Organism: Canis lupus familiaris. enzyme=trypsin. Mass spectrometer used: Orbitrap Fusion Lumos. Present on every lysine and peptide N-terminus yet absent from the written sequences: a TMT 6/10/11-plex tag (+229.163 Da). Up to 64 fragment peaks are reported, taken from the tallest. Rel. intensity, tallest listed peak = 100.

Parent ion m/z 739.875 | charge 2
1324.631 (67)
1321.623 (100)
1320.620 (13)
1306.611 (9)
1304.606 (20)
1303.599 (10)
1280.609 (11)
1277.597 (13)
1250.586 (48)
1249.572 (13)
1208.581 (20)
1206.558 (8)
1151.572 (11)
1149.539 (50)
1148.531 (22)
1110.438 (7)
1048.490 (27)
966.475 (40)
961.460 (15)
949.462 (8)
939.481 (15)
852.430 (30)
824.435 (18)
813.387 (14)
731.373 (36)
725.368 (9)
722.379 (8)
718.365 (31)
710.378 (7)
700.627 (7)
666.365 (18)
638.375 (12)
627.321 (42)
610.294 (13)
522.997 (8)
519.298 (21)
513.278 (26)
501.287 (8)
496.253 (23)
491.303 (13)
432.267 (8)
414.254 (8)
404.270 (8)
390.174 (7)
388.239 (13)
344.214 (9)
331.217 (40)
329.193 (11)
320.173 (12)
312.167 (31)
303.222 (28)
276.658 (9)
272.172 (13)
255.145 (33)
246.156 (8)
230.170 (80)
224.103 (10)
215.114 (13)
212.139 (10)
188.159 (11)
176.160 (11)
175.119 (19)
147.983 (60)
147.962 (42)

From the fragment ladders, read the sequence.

The 2+ precursor at m/z 739.875 corresponds to a neutral mass of 1477.735 Da.

From a start of water plus a proton (19.018), the y ions read from the C-terminal end:
y1 175.119: +156.101 = R
y2 272.172: +97.053 = P
y3 329.193: +57.021 = G
y5 513.278: +184.085 = possibly P + S (order not shown)
y6 627.321: +114.043 = N
y 813.387: +186.066 = possibly W, or A + D, or E + G (order not shown)
y 1148.531: +335.144 = a gap of unknown composition
Remainder from the last y ion to MH+: 330.21 = T with the terminal +229.16

Stepping through the b ions from the N-terminus, beginning from a proton (1.007):
b1 331.217: +330.210 = T with the terminal +229.16
b2 432.267: +101.050 = T
b3 519.298: +87.031 = S
b4 666.365: +147.067 = F
b 852.430: +186.065 = possibly W, or A + D, or E + G (order not shown)
b 966.475: +114.045 = N

Result: TTSF{186.065}N{184.085}GPR, incomplete where a mass is shown.

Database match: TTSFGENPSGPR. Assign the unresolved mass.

186.065: GE, 186.064 by calculation
184.085: PS, 184.085 by calculation
Calculated mass 1477.736 Da; observed 1477.735 Da.

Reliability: almost certain, 99%
What each peak is: {"y1": 175.119, "cleaved tag": 230.170, "y2-17": 255.145, "y2": 272.172, "a1": 303.222, "y3-17": 312.167, "y3": 329.193, "b1": 331.217, "a2": 404.270, "b2-18": 414.254, "b2": 432.267, "a3": 491.303, "y5-17": 496.253, "b3-18": 501.287, "y5": 513.278, "b3": 519.298, "y6-17": 610.294, "y6": 627.321, "a4": 638.375, "b4": 666.365, "y8": 813.387, "a6": 824.435, "b6": 852.430, "b7": 966.475, "y11": 1148.531}